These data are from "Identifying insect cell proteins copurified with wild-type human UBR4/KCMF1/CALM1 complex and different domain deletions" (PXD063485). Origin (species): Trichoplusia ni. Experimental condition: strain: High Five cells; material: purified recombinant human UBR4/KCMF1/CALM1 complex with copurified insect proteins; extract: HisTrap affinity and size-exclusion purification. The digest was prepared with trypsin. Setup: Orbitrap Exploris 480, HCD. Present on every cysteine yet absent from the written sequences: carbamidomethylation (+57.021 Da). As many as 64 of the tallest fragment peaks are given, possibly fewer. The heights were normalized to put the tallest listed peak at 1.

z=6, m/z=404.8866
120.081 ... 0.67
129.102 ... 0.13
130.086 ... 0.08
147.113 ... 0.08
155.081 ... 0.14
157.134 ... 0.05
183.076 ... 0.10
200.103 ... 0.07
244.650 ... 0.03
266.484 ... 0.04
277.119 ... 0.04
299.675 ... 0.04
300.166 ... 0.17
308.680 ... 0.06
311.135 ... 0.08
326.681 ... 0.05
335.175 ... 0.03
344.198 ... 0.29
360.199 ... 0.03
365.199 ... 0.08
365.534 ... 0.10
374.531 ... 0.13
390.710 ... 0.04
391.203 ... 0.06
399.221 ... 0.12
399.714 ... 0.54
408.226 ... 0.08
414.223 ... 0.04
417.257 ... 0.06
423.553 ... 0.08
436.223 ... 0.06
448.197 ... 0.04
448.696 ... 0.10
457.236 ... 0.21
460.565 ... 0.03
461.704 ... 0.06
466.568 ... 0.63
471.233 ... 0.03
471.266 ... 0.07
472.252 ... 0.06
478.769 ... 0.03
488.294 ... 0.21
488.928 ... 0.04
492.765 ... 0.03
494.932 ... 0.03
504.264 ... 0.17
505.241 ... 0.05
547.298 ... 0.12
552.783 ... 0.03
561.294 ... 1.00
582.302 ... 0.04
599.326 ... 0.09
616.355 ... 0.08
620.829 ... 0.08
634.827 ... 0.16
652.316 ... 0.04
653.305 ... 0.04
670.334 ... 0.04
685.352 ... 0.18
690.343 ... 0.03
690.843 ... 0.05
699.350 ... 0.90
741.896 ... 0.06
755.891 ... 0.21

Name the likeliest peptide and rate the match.
- LRSDNERLHFELVQAQARNK, 99%

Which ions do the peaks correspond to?
ion	m/z
F immonium	120.081
y1-18	129.102
y1-17	130.086
y1	147.113
QA internal	200.103
y4^2+	244.650
FE internal	277.119
y5-17^2+	300.166
y5^2+	308.680
y6^2+	344.198
b9^3+	374.531
y7-17^2+	399.714
y7^2+	408.226
y3	417.257
b10^3+	423.553
b7^2+	436.223
b11^3+	466.568
y4-17	471.266
b4	472.252
y4	488.294
b8^2+	492.765
b12^3+	504.264
b9-17^2+	552.783
b9^2+	561.294
y5-17	599.326
y5	616.355
b10^2+	634.827
b11-18^2+	690.343
b11-17^2+	690.843
b11^2+	699.350
b12^2+	755.891

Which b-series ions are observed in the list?
b4, b7, b8, b9, b10, b11 and b12.